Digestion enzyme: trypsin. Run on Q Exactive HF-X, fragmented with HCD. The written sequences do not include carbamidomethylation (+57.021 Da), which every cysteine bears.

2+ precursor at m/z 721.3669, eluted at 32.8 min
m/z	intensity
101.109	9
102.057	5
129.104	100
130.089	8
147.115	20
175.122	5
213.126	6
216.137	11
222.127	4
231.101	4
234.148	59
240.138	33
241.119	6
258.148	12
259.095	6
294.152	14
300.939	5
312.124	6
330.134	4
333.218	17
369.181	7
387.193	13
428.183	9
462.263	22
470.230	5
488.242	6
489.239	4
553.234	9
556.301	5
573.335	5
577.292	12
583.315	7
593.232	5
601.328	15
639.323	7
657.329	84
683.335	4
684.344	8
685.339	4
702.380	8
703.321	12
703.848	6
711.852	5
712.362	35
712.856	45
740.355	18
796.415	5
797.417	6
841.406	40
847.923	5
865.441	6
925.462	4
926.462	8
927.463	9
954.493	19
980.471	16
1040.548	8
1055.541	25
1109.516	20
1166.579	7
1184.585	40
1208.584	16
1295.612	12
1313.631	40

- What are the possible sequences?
  KEETLTYDEVSK (99%)

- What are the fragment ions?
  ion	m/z
y1	147.115
y2	234.148
y3	333.218
y4	462.263
y5	577.292
y6	740.355
y7	841.406
y8	954.493
y9	1055.541
y10	1184.585
y11	1313.631
b2	258.148
b3	387.193
b4	488.242
b5	601.328
b6	702.380
b7	865.441
b8	980.471
b9	1109.516
b10	1208.584
b11	1295.612
y1-H2O	129.104
y1-NH3	130.089
y2-H2O	216.137
y10-H2O	1166.579
b2-H2O	240.138
b2-NH3	241.119
b3-H2O	369.181
b4-H2O	470.230
b5-H2O	583.315
a1	101.109
a5	573.335
precursor-H2O²⁺	712.362
precursor-NH3²⁺	712.856
internal-ET	231.101
internal-EE	259.095
imm(E)	102.057